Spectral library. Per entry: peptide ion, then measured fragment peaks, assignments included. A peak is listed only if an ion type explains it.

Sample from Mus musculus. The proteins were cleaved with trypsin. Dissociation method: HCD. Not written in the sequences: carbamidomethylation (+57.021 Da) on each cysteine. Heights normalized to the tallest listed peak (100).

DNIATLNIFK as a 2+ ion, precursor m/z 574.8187
120.081 50 imm F
129.102 16 y1-H2O
130.086 6 y1-NH3
147.113 10 y1
202.082 13 a2
212.066 14 b2-H2O
213.050 14 b2-NH3
230.077 100 b2
294.180 19 y2
329.181 12 int(TLN)
343.160 9 b3
400.218 12 int(NIAT)
407.264 7 y3
442.265 5 int(TLNI)
521.308 10 y4
634.391 7 y5
725.344 6 b7-NH3
735.438 18 y6
806.476 30 y7
919.557 5 y8
Assignment confidence: 99%

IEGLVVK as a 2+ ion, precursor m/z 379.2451
102.056 12 imm E
129.102 35 y1-H2O
130.087 19 y1-NH3
147.113 49 y1
215.139 100 a2
228.171 12 y2-H2O
243.134 28 b2
246.181 82 y2
270.181 75 int(GLV)
272.160 5 a3
282.145 9 b3-H2O
300.156 62 b3
345.249 24 y3
369.249 10 int(GLVV)
399.224 37 int(EGLV)
515.356 84 y5
626.387 21 y6-H2O
644.398 95 y6
Assignment confidence: 99%

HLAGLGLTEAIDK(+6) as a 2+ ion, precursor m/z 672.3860
102.055 8 imm E
110.072 93 imm H
135.122 22 y1-H2O
136.106 11 y1-NH3
153.133 20 y1
157.133 8 int(LA-CO)
185.128 5 int(LA)
215.139 5 int(LT)
223.155 97 a2
231.098 5 int(TE)
251.150 100 b2
268.159 29 y2
300.156 5 int(AID)
302.134 5 int(TEA)
304.177 24 b3-H2O
322.187 10 b3
373.221 8 b8-H2O++
379.208 5 b4
381.243 10 y3
437.743 6 b9-H2O++
452.280 16 y4
464.298 5 a5
492.293 8 b5
549.314 5 b6
581.324 5 y5
662.399 8 b7
682.374 9 y6
852.477 12 y8
892.491 5 b9
963.525 11 b10
1022.582 14 y10
1093.619 45 y11
1206.704 10 y12
Assignment confidence: 99%